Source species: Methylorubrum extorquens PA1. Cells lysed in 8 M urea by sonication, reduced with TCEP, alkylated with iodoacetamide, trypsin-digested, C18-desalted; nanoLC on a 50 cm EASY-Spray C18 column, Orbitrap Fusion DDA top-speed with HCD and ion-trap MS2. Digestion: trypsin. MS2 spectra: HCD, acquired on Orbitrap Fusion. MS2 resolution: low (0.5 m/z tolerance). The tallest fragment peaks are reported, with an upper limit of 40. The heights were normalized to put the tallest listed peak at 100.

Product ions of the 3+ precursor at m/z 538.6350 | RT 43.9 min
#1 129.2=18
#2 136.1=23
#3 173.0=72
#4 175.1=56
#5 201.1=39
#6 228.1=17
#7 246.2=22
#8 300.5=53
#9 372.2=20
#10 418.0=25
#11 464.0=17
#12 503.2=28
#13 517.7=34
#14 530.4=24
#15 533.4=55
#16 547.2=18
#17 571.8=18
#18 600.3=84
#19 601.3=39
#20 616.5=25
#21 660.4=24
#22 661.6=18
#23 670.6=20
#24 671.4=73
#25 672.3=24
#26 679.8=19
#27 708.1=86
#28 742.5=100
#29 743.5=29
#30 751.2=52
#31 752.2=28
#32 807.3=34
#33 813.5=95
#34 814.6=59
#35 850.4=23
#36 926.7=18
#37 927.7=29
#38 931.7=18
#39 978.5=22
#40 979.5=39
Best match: LSGTLDTLAAAPAEKR
How sure: confident, 99%
Modifications: none | Molecular formula: C69H120N20O24 | Precursor mass error: +2.9 ppm | Explained intensity: 55% | Bond coverage: 10 of 15 | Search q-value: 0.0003
Identified fragments:
#1 129.2=18 (unknown)
#2 136.1=23 (unknown)
#3 173.0=72 (a2)
#4 175.1=56 (y1)
#5 201.1=39 (b2)
#6 228.1=17 (unknown)
#7 246.2=22 (unknown)
#8 300.5=53 (unknown)
#9 372.2=20 (y7 2+)
#10 418.0=25 (unknown)
#11 464.0=17 (y9 2+)
#12 503.2=28 (y4)
#13 517.7=34 (unknown)
#14 530.4=24 (unknown)
#15 533.4=55 (unknown)
#16 547.2=18 (b12-H2O 2+)
#17 571.8=18 (y11 2+)
#18 600.3=84 (y5)
#19 601.3=39 (y5 iso1)
#20 616.5=25 (unknown)
#21 660.4=24 (unknown)
#22 661.6=18 (unknown)
#23 670.6=20 (unknown)
#24 671.4=73 (y6)
#25 672.3=24 (y6 iso1)
#26 679.8=19 (unknown)
#27 708.1=86 (unknown)
#28 742.5=100 (y7)
#29 743.5=29 (y7 iso1)
#30 751.2=52 (y15 2+)
#31 752.2=28 (unknown)
#32 807.3=34 (unknown)
#33 813.5=95 (y8)
#34 814.6=59 (y8 iso1)
#35 850.4=23 (unknown)
#36 926.7=18 (unknown)
#37 927.7=29 (unknown)
#38 931.7=18 (unknown)
#39 978.5=22 (unknown)
#40 979.5=39 (unknown)